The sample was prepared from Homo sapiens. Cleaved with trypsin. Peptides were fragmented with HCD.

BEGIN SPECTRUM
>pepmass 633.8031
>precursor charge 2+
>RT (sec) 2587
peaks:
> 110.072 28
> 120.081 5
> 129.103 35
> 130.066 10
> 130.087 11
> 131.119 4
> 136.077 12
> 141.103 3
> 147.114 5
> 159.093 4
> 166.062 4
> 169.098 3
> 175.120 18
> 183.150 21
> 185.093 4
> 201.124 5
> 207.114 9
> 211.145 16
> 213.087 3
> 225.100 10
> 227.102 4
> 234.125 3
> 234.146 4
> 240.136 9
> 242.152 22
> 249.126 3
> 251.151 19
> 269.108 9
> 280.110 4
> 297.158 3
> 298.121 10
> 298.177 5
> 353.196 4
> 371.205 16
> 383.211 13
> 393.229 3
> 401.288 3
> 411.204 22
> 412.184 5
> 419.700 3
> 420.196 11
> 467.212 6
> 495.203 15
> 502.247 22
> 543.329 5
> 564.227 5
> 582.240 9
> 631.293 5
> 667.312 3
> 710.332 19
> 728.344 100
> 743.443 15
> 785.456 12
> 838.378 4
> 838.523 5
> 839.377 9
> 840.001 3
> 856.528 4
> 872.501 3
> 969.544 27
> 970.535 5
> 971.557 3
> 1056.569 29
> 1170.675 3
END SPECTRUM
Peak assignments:
- 147.114: y1 +K
- 234.146: y2 +S
- 371.205: y3 +H
- 502.247: y4 +M
- 631.293: y5 +E
- 728.344: y6 +P
- 298.121: b2 +[Gln->pyro-Glu]-QW
- 411.204: b3 +L
- 129.103: y1-H2O
- 130.087: y1-NH3
- 353.196: y3-H2O
- 710.332: y6-H2O
- 839.377: y7-NH3
- 419.700: y7-H2O(2+)
- 420.196: y7-NH3(2+)
- 280.110: b2-H2O
- 383.211: a3
- 225.100: HS internal
- 227.102: PE internal
- 242.152: LQ internal
- 269.108: MH internal
- 495.203: PEMH internal
- 582.240: PEMHS internal
- 110.072: immonium H
- 159.093: immonium W
Sequence: [Gln->pyro-Glu]-QWLQPEMHSK
How sure: 99%
Other candidates: none close
Formula: C57H83N15O16S | Theoretical neutral mass: 1265.5863 Da | Mass error: +4.2 ppm | Matched intensity: 56% | Bond coverage: 8 of 9 | Precursor neutral mass: 1265.592 Da